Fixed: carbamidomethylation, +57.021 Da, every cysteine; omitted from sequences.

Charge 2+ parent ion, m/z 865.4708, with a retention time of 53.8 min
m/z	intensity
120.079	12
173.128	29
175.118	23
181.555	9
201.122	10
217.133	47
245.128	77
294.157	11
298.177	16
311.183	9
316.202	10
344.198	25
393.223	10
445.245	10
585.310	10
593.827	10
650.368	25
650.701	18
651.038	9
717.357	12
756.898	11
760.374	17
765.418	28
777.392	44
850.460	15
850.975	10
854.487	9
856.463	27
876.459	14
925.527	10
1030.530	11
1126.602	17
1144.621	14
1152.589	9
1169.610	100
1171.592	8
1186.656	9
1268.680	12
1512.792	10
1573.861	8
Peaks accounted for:
| m/z | ion |
|---|---|
| 175.118 | y1 +R |
| 777.392 | y7 |
| 876.459 | y8 +V |
| 1186.656 | y11 +PGR |
| 593.827 | y11^2 |
| 765.418 | y14^2 +PFV |
| 201.122 | b2 +SL |
| 298.177 | b3 +P |
| 445.245 | b4 +F |
| 854.487 | b8 |
| 245.128 | y2-17 |
| 760.374 | y7-17 |
| 1169.610 | y11-17 |
| 585.310 | y11-17^2 |
| 1268.680 | y12-17 |
| 1512.792 | y14-17 |
| 756.898 | y14-17^2 |
| 173.128 | a2 |
| 856.463 | prec-18^2 |
| 311.183 | int PGR |
| 344.198 | int PFV |
| 120.079 | imm. F |
Call: SLPFVPGRVPPSSFSR, strong, 90%
Mods: none; Monoisotopic mass: 1728.9311 Da; Share of listed intensity explained: 67%; Protein match: Opiorphin prepropeptide (OPRPN, Q99935); Location: 62-77; Protein's organism: Homo sapiens; Measured neutral mass: 1728.927 Da; Order taken from the database: S1-L2, P6-R8, P10-S15

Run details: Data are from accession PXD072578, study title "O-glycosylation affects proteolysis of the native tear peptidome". Organism: Homo sapiens. Conditions of this sample: material: tear fluid; extract: endogenous peptides (10 kDa filtrate). The workflow contained no protease digestion step. For these measurements the instrument was Orbitrap Eclipse and fragmentation was done by HCD.